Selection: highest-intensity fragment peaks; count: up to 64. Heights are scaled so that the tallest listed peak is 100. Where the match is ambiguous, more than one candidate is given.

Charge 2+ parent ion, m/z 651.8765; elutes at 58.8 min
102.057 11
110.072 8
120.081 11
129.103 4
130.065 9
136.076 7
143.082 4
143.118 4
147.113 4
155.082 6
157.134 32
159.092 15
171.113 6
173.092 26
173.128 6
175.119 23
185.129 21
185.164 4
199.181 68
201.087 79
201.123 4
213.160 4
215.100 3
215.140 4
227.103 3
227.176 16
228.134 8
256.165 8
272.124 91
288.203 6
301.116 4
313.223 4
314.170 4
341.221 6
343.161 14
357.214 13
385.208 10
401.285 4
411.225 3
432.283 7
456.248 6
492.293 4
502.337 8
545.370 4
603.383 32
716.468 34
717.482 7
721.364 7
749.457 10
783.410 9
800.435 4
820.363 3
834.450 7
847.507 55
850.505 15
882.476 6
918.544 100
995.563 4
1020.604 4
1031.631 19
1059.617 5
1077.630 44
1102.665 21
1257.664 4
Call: AEAIAMITTLLR
Confidence: 99%
Modifications: none | Formula: C57H103N15O17S | Precursor mass error: +0.6 ppm | Matched intensity: 62% | Backbone bonds with an ion: 10 of 11 | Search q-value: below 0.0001 | Species: Frankia alni | Order not shown by the fragments: A1-E2
Fragment matches:
102.057 11 unassigned
110.072 8 unassigned
120.081 11 unassigned
129.103 4 unassigned
130.065 9 unassigned
136.076 7 unassigned
143.082 4 unassigned
143.118 4 unassigned
147.113 4 unassigned
155.082 6 unassigned
157.134 32 AI-CO internal
159.092 15 unassigned
171.113 6 unassigned
173.092 26 a2
173.128 6 unassigned
175.119 23 y1
185.129 21 AI internal
185.164 4 unassigned
199.181 68 unassigned
201.087 79 b2
201.123 4 unassigned
213.160 4 unassigned
215.100 3 unassigned
215.140 4 IT internal
227.103 3 unassigned
227.176 16 unassigned
228.134 8 unassigned
256.165 8 AIA internal
272.124 91 b3
288.203 6 y2
301.116 4 unassigned
313.223 4 unassigned
314.170 4 EAI internal
341.221 6 unassigned
343.161 14 unassigned
357.214 13 a4
385.208 10 b4
401.285 4 y3
411.225 3 unassigned
432.283 7 unassigned
456.248 6 b5
492.293 4 unassigned
502.337 8 y4
545.370 4 unassigned
603.383 32 y5
716.468 34 y6
717.482 7 unassigned
721.364 7 unassigned
749.457 10 unassigned
783.410 9 b8-H2O
800.435 4 unassigned
820.363 3 unassigned
834.450 7 unassigned
847.507 55 y7
850.505 15 unassigned
882.476 6 unassigned
918.544 100 y8
995.563 4 unassigned
1020.604 4 unassigned
1031.631 19 y9
1059.617 5 unassigned
1077.630 44 unassigned
1102.665 21 y10
1257.664 4 unassigned
Looks chimeric with: LIGGLTGFLATLK, 2+, precursor 652.40. Ions: y1 at 147.113, b2 at 227.176, b4 at 341.221, y4 at 432.283, y7 at 749.457, y8 at 850.505, y10 at 1020.604, y11 at 1077.630

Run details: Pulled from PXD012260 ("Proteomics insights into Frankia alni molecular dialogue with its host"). Organism: Frankia alni ACN14a. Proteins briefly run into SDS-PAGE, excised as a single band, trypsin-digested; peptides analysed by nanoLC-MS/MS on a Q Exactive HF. Experimental condition: strain: ACN14a. The digest was prepared with trypsin.